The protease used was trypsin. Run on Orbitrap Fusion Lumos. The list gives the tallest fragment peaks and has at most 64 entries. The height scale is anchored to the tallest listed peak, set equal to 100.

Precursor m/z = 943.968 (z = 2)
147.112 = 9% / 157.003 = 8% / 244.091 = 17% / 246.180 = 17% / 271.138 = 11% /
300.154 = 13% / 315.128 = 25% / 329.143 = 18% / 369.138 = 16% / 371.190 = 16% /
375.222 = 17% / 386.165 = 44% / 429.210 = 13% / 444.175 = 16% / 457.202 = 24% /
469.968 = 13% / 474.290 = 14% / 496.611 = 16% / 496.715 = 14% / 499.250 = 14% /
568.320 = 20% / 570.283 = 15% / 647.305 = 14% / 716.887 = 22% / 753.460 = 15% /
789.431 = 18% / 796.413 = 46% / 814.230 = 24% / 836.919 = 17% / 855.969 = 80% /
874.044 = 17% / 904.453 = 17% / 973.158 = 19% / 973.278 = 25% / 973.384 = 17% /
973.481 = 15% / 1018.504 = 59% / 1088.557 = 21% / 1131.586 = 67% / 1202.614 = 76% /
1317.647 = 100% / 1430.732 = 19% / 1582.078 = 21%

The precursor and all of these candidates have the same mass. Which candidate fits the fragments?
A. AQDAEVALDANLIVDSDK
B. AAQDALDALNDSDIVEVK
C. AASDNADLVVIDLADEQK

Option B. b and y ions with a match: 5 for A, 15 for B and 1 for C.

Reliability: confident, 99%
Fragment assignments: 147.112 [y(1)]; 246.180 [y(2)]; 375.222 [y(3)]; 474.290 [y(4)]; 789.431 [y(7)]; 904.453 [y(8)]; 1018.504 [y(9)]; 1131.586 [y(10)]; 1202.614 [y(11)]; 1317.647 [y(12)]; 1430.732 [y(13)]; 271.138 [b(3)]; 386.165 [b(4)]; 457.202 [b(5)]; 570.283 [b(6)]; 369.138 [b(4)-NH3]; 429.210 [a(5)]; 244.091 [internal QD]; 300.154 [internal DAL]; 315.128 [internal AQD]; 371.190 [internal ALDA]